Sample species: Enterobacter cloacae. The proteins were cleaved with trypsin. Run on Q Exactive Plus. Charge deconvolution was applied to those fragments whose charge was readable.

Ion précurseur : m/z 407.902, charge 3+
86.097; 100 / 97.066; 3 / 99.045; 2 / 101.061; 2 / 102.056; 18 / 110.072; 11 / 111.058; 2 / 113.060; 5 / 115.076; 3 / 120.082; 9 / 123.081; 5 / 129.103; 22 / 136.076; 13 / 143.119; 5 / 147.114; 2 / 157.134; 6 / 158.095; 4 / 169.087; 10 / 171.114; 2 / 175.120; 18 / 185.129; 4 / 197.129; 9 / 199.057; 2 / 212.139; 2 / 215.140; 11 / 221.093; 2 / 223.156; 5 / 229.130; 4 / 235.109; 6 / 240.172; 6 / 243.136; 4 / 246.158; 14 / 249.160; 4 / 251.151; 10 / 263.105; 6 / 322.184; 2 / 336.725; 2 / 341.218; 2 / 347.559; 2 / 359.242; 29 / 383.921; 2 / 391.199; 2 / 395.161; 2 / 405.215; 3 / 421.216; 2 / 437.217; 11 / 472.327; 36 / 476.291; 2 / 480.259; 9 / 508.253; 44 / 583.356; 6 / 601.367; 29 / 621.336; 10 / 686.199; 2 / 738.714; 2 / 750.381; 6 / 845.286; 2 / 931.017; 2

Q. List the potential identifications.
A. HLADALELLAR (99%)

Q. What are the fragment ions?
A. {"175.120": "y1", "246.158": "y2", "359.242": "y3", "472.327": "y4", "601.367": "y5", "251.151": "b2", "322.184": "b3", "437.217": "b4", "508.253": "b5", "621.336": "b6", "750.381": "b7", "158.095": "y1-NH3", "229.130": "y2-NH3", "583.356": "y5-H2O", "223.156": "a2", "480.259": "a5", "157.134": "int LA-CO", "185.129": "int LA", "215.140": "int LE-CO", "243.136": "int LE", "86.097": "L/I immonium", "102.056": "E immonium", "110.072": "H immonium"}

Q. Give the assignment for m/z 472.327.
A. m/z 472.327 is identified as y4, representing the last 4 residues (LLAR), charge 1+.

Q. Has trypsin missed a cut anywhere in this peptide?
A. No missed sites.

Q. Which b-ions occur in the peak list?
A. b2, b3, b4, b5, b6 and b7.

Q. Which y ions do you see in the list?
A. y1, y2, y3, y4 and y5.